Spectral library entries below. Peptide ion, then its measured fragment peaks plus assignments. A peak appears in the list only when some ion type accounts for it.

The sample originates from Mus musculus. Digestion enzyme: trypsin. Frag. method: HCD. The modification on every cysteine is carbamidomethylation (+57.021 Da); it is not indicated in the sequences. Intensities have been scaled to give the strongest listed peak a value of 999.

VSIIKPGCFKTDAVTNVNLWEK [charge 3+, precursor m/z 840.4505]
(120.081,143) [Imm-F], (129.102,999) [y1-H2O], (130.087,180) [y1-NH3], (133.043,52) [Imm-C(cam)],
(147.113,218) [y1], (159.092,169) [Imm-W], (159.113,148) [a2], (173.128,41) [SI-CO internal],
(187.108,227) [b2], (201.123,177) [SI internal], (216.099,48) [TN internal], (242.187,205) [IK internal],
(258.145,143) [y2-H2O], (276.156,157) [y2], (282.181,578) [b3-H2O], (300.192,233) [b3],
(315.112,188) [PGC internal], (385.281,134) [a4], (413.276,44) [b4], (462.180,116) [PGCF internal],
(462.234,230) [y3], (575.321,60) [y4], (590.276,235) [PGCFK internal], (689.360,136) [y5],
(902.472,57) [y7], (989.984,144) [y17++], (1003.514,108) [y8], (1389.702,48) [y12]
Reliability: near certain, 99%

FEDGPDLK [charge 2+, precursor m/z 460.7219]
(102.055,47) [Imm-E], (120.081,999) [Imm-F], (129.102,266) [y1-H2O], (130.087,75) [y1-NH3],
(147.112,87) [y1], (249.124,306) [a2], (260.197,233) [y2], (270.109,59) [DGP internal],
(472.278,47) [y4], (529.297,72) [y5], (644.324,184) [y6], (773.374,42) [y7]
Reliability: near certain, 99%

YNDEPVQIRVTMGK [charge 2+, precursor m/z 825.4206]
(129.102,141) [y1-H2O], (130.086,64) [y1-NH3], (136.076,999) [Imm-Y], (147.113,116) [y1],
(169.134,118) [PV-CO internal], (197.128,90) [PV internal], (204.135,218) [y2], (230.077,133) [ND internal],
(245.077,79) [DE internal], (250.119,55) [a2], (261.087,112) [b2-NH3], (278.114,262) [b2],
(325.187,151) [PVQ internal], (335.175,82) [y3], (359.120,96) [NDE internal], (376.114,155) [b3-NH3],
(393.140,426) [b3], (436.222,68) [y4], (564.832,95) [y10++], (565.333,127) [y10++ 13C],
(620.347,58) [y11-H2O++], (620.848,82) [y11-H2O++ 13C], (691.392,117) [y6], (804.480,159) [y7],
(915.509,64) [y8-NH3], (932.534,149) [y8], (1031.603,91) [y9], (1111.631,62) [y10-NH3],
(1128.656,746) [y10], (1129.660,783) [y10 13C], (1257.693,65) [y11], (1258.697,95) [y11 13C],
(1372.722,111) [y12], (1373.731,146) [y12 13C]
Reliability: near certain, 99%